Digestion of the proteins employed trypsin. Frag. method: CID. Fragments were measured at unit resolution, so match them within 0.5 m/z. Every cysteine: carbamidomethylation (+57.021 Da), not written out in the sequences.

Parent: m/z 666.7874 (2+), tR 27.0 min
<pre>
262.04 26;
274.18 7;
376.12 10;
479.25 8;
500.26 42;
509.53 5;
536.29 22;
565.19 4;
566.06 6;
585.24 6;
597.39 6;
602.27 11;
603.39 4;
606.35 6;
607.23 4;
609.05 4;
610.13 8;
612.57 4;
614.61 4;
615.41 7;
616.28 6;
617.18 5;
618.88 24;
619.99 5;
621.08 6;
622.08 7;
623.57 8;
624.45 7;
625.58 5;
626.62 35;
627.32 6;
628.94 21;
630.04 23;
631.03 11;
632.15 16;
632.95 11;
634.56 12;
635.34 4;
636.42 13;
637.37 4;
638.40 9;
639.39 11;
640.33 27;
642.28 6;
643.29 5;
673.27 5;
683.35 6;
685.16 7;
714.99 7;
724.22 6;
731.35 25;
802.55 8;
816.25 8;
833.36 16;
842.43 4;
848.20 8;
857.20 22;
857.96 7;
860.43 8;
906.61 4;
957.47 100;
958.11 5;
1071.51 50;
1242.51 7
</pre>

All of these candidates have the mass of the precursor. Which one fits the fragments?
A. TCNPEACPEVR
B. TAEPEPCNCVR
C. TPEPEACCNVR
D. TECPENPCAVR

A, peptide TCNPEACPEVR.

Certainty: near certain, 99%
Matched peaks: 274.18: y2, 500.26: y4, 731.35: y6, 860.43: y7, 957.47: y8, 479.25: y8^2+, 1071.51: y9, 536.29: y9^2+, 262.04: b2, 376.12: b3, 602.27: b5, 673.27: b6, 833.36: b7, 642.28: y5-H2O, 842.43: y7-H2O, 585.24: b5-NH3, 816.25: b7-NH3, 603.39: b5 M+1